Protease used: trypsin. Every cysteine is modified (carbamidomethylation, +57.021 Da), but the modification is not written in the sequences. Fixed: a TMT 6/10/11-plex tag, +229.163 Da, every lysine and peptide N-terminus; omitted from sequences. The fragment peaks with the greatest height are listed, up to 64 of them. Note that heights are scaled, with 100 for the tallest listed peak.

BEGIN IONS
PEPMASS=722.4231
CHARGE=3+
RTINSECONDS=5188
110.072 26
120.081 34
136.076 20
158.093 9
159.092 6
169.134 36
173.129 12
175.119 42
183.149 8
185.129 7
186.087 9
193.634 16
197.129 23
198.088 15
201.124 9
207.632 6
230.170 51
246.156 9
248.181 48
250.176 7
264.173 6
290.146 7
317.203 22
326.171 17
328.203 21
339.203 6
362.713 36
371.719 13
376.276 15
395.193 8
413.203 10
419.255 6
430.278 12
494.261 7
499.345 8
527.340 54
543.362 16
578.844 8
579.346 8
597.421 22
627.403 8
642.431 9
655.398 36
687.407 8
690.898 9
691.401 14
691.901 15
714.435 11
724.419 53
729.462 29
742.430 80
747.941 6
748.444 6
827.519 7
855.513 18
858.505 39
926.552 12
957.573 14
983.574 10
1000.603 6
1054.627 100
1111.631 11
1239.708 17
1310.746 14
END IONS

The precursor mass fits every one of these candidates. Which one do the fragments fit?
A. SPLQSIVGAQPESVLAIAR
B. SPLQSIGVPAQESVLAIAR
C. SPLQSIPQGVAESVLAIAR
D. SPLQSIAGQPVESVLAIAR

Answer: D

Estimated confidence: very strong, 99%
Fragment ions:
m/z 158.09: y1-NH3
m/z 169.13: internal-PV-CO
m/z 173.13: internal-SI-CO
m/z 175.12: y1
m/z 185.13: internal-IA
m/z 186.09: internal-GQ
m/z 197.13: internal-PV
m/z 201.12: internal-SI
m/z 230.17: tag ion
m/z 246.16: y2
m/z 317.20: b1
m/z 326.17: internal-PVE
m/z 339.20: internal-PLQ
m/z 413.20: internal-PVES
m/z 430.28: y4
m/z 499.35: a3
m/z 527.34: b3
m/z 543.36: y5
m/z 627.40: a4
m/z 642.43: y6
m/z 655.40: b4
m/z 714.44: a5
m/z 724.42: b5-H2O
m/z 729.46: y7
m/z 742.43: b5
m/z 827.52: a6
m/z 855.51: b6
m/z 858.51: y8
m/z 926.55: b7
m/z 957.57: y9
m/z 983.57: b8
m/z 1054.63: y10
m/z 1111.63: b9
m/z 1239.71: y12
m/z 1310.75: y13